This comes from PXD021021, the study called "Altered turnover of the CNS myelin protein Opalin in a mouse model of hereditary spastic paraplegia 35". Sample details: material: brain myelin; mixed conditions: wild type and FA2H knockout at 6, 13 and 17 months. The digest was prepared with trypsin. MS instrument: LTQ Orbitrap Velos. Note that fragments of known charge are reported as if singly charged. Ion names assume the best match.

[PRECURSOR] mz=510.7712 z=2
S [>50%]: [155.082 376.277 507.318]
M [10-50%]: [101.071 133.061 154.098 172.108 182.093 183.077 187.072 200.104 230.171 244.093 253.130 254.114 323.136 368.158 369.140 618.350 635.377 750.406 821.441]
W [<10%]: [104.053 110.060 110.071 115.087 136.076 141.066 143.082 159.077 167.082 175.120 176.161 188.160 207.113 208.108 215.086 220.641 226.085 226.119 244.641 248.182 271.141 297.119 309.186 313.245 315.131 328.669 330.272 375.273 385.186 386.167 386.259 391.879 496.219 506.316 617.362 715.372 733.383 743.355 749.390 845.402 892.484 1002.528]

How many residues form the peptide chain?
It has 7 residues.

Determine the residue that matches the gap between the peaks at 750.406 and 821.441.
Delta = 71.035; match: alanine (A) (residue mass 71.037).

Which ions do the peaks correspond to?
376.277 (y1+); 507.318 (y2+); 635.377 (y3+); 750.406 (y4+); 821.441 (y5+); 892.484 (y6+); 200.104 (b2+); 271.141 (b3+); 386.167 (b4+); 617.362 (y3-H2O+); 618.350 (y3-NH3+); 733.383 (y4-NH3+); 182.093 (b2-H2O+); 183.077 (b2-NH3+); 253.130 (b3-H2O+); 254.114 (b3-NH3+); 368.158 (b4-H2O+); 369.140 (b4-NH3+); 496.219 (b5-H2O+); 101.071 (a1+); 172.108 (a2+); 115.087 (internal-AA-CO); 143.082 (internal-AA); 159.077 (internal-AD-CO); 187.072 (internal-AD); 244.093 (internal-DQ); 315.131 (internal-ADQ); 104.053 (M immonium); 230.171 (intact tag)

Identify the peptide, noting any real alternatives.
1. QAADQMK(+229.16) - firm, 99%

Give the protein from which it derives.
Radixin (Rdx, P26043), residues 406 to 412.